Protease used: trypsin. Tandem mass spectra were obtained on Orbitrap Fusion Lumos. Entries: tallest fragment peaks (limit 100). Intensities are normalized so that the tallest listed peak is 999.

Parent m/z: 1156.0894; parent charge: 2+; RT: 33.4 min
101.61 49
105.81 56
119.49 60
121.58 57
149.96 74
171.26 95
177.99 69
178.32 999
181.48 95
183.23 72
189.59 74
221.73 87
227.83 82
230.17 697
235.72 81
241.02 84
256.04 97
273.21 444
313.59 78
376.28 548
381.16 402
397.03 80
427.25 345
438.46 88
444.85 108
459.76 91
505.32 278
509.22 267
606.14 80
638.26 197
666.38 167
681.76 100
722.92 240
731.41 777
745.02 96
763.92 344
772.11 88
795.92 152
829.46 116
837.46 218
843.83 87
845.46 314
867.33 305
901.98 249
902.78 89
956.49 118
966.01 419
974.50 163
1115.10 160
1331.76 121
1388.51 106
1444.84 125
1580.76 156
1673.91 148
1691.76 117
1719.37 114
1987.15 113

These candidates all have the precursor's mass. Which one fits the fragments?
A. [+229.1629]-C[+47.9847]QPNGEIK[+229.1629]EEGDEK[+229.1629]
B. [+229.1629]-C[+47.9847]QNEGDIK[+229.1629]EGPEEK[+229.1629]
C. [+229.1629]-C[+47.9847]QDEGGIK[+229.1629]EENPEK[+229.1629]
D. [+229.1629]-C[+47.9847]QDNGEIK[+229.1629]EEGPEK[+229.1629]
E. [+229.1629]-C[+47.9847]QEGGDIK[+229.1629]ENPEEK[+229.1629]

(E)

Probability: 90%
Fragment matches: {"y4": 731.41, "intact tag": 230.17, "y1": 376.28, "y13++": 966.01, "b1": 381.16, "y5": 845.46, "b6": 867.33, "y2": 505.32, "b2": 509.22, "y12++": 901.98, "y8++": 722.92, "y11++": 837.46, "b3": 638.26, "y7++": 666.38, "y6": 974.50, "b10": 1580.76, "y11": 1673.91, "y8": 1444.84, "y7": 1331.76, "y6-H2O": 956.49}